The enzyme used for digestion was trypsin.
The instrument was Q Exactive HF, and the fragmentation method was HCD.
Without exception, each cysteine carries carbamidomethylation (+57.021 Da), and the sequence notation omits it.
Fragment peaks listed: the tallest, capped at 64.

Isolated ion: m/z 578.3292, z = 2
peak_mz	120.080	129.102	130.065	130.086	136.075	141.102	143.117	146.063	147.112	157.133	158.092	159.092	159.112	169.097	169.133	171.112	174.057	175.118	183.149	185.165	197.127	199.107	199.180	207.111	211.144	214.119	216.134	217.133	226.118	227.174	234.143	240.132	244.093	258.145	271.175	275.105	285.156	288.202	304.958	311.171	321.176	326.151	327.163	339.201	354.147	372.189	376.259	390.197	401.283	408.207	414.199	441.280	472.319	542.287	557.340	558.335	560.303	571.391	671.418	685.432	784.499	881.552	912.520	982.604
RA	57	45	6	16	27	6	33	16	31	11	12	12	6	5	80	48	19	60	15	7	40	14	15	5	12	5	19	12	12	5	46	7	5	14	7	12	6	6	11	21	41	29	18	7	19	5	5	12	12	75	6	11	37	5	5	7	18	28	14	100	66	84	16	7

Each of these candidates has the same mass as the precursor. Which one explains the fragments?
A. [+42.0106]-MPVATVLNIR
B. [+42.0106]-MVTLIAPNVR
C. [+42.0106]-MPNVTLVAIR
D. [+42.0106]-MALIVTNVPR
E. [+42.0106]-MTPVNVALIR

E = [+42.0106]-MTPVNVALIR. Matched b and y ions by option: 4 for A, 3 for B, 5 for C, 3 for D and 12 for E.

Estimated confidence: 99%
Explained peaks:
146.06 → a1
158.09 → y1-NH3
174.06 → b1
175.12 → y1
271.18 → y2-NH3
275.11 → b2
285.16 → NVA internal
288.20 → y2
311.17 → PVN internal
354.15 → b3-H2O
401.28 → y3
441.28 → y8^2
472.32 → y4
571.39 → y5
685.43 → y6
784.50 → y7
881.55 → y8
982.60 → y9